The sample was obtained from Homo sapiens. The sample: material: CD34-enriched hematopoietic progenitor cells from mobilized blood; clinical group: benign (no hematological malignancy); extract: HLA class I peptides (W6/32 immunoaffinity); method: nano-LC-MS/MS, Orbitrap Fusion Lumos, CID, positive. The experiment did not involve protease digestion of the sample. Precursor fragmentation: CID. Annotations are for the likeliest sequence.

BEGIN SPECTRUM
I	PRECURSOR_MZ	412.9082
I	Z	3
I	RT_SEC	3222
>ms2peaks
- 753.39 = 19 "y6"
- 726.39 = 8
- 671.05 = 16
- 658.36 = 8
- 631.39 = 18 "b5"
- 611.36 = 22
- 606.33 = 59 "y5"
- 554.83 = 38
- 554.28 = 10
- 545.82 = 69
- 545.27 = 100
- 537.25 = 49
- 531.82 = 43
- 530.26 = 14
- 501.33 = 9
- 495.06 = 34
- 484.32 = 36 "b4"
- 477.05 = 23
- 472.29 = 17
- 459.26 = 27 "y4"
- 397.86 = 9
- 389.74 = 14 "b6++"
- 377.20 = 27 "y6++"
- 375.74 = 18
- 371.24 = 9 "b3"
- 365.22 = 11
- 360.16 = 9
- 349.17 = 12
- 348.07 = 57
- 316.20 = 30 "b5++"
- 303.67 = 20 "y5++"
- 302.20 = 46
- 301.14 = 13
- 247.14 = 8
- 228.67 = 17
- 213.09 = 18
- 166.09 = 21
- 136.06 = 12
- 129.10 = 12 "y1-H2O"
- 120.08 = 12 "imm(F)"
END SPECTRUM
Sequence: TRILFFNTPK
Assignment confidence: very likely
Molecular formula: C59H93N15O14
Calculated mass: 1235.7026 Da
Error: +0.1 ppm
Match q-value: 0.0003
Protein match: 26S proteasome non-ATPase regulatory subunit 8 (PSMD8, P48556)
Location: 288-297
Order taken from the database: T1-I3, N7-K10